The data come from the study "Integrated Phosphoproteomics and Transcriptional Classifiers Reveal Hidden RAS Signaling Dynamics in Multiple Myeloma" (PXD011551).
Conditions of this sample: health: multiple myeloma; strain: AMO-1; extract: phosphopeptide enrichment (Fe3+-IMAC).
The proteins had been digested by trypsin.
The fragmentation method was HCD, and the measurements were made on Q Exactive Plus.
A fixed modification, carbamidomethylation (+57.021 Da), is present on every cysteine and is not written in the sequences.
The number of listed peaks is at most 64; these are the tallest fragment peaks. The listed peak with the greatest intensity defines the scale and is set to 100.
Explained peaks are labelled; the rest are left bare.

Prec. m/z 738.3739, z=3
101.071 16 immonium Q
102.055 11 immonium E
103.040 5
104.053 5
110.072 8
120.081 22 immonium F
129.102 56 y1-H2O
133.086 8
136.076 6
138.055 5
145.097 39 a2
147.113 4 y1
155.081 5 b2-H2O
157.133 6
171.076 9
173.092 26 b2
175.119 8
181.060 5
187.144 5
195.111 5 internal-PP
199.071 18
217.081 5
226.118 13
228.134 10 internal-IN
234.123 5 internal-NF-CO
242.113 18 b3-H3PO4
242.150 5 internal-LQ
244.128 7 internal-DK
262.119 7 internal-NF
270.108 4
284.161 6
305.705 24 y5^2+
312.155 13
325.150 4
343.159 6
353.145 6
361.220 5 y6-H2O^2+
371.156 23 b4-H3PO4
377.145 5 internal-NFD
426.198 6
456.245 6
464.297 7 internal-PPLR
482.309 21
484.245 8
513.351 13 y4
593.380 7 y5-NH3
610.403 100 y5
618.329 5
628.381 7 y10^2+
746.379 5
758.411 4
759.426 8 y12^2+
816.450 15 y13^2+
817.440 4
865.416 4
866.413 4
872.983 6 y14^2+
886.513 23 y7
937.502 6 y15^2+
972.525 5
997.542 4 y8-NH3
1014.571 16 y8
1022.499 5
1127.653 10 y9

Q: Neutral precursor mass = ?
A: By the relation M = (m/z − 1.00728) × 3, M is 2212.100 Da.

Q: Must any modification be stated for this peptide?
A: Yes. On the peptide: phosphorylation on S3.

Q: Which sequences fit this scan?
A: TAS[Phospho]EINFDKLQFEPPLRK
Posterior probability: 95%
Lower-ranked matches: none in contention

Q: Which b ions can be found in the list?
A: b2.

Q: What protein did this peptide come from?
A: Mitogen-activated protein kinase kinase kinase kinase 5 (MAP4K5, Q9Y4K4), residues 333 to 350.

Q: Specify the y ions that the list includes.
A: y1, y4, y5, y7, y8, y9, y10, y12, y13, y14 and y15.